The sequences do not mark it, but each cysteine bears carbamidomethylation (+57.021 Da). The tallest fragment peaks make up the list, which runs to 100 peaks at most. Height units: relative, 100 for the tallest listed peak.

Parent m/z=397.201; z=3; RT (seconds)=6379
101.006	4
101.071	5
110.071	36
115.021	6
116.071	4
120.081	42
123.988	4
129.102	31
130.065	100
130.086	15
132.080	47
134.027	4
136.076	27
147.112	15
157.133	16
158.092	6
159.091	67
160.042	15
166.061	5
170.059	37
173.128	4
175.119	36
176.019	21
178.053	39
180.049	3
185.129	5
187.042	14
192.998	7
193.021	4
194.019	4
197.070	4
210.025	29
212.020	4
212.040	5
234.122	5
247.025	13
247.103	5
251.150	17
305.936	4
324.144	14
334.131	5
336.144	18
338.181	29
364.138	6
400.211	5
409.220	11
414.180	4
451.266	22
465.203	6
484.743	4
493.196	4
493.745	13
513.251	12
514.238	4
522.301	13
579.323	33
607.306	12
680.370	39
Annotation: 175.119 -> y1 +R | 338.181 -> y2 +Y | 451.266 -> y3 +L | 522.301 -> y4 +A | 579.323 -> y5 +G | 680.370 -> y6 +T | 409.220 -> y7 2+ +H | 158.092 -> y1-NH3 | 400.211 -> y7-H2O 2+ | 493.745 -> y8-NH3 2+ | 110.071 -> immonium H | 136.076 -> immonium Y | 159.091 -> immonium W
Top candidate: WWHTGALYR (confidence 99%)
Chemical formula: C58H76N16O12
Calculated monoisotopic mass: 1188.5829 Da
Cleavages seen: 7 of 8
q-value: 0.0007
From protein: Amino acid transporter heavy chain SLC3A2 (SLC3A2, P08195)
Protein positions: 218-226
Taxon: Homo sapiens
Neutral mass: 1188.581 Da

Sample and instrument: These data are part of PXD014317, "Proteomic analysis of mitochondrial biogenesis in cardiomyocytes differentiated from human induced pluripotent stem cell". The study's record names Homo sapiens and Mus musculus. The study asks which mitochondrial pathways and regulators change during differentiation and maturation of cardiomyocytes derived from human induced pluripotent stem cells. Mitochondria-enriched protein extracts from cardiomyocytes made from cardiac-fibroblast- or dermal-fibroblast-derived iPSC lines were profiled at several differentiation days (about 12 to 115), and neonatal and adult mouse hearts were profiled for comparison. Enzyme: trypsin. What were the spectra measured on? Q Exactive.